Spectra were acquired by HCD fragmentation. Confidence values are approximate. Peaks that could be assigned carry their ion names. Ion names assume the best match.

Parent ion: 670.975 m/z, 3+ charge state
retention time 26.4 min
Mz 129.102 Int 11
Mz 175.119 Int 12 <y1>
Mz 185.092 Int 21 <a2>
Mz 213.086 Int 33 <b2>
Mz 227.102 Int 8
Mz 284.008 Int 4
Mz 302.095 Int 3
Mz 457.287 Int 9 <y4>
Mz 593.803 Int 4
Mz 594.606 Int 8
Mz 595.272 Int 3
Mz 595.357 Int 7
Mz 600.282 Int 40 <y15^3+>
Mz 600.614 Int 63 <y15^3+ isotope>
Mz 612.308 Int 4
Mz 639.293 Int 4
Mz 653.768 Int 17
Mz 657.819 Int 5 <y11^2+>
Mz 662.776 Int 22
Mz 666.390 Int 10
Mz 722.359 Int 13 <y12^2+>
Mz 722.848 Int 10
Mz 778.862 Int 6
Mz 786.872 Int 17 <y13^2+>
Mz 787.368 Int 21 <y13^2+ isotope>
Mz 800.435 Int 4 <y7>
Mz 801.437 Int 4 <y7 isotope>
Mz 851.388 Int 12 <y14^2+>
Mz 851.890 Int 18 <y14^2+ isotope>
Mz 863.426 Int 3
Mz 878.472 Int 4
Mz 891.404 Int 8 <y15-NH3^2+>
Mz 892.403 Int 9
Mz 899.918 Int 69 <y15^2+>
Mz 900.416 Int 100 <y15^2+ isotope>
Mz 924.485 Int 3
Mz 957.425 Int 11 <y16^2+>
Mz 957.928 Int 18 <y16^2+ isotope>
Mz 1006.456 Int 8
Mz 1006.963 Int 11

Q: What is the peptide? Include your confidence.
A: PDPEEEENRDSQQPGKR, probability 99%